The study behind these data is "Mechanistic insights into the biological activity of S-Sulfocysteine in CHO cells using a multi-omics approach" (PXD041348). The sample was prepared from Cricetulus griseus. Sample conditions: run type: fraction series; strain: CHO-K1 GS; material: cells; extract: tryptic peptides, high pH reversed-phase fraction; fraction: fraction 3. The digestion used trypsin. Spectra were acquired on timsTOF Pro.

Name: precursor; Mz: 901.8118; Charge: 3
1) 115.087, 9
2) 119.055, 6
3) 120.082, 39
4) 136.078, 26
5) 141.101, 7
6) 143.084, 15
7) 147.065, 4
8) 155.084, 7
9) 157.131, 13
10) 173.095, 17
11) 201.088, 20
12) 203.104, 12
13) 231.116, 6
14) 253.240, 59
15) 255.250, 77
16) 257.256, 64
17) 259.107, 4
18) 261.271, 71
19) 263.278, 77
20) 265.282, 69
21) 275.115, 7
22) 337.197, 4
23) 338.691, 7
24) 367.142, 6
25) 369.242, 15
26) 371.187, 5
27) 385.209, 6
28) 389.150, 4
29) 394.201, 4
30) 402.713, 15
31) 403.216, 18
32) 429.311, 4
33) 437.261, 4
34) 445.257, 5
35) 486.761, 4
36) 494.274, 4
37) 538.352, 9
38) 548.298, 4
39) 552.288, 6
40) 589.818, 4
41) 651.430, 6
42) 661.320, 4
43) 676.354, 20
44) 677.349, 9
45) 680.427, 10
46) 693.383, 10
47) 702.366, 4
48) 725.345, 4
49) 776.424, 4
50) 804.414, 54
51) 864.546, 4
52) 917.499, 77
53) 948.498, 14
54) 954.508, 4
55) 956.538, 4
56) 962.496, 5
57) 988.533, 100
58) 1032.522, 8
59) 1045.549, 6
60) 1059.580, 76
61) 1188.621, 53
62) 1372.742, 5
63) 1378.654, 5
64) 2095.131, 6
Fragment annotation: {"y2": 538.352, "y3": 651.430, "y6": 864.546, "b7": 1032.522, "b11": 1378.654, "imm. Y": 136.078}
Proposed sequence: [TMTpro]-NINADEAAAM[Oxidation]GAVYQAAALSK[TMTpro]
Certainty: highly likely
Modifications: a TMTpro tag on the N-terminus, oxidation on M10 and a TMTpro tag on K21 | Molecular formula: C104[13C]14H193N27[15N]4O38S | Bond coverage: 5 of 20 | Stretches of unproven order: N1-A7, A8-G11, A12-Q15, S20-K21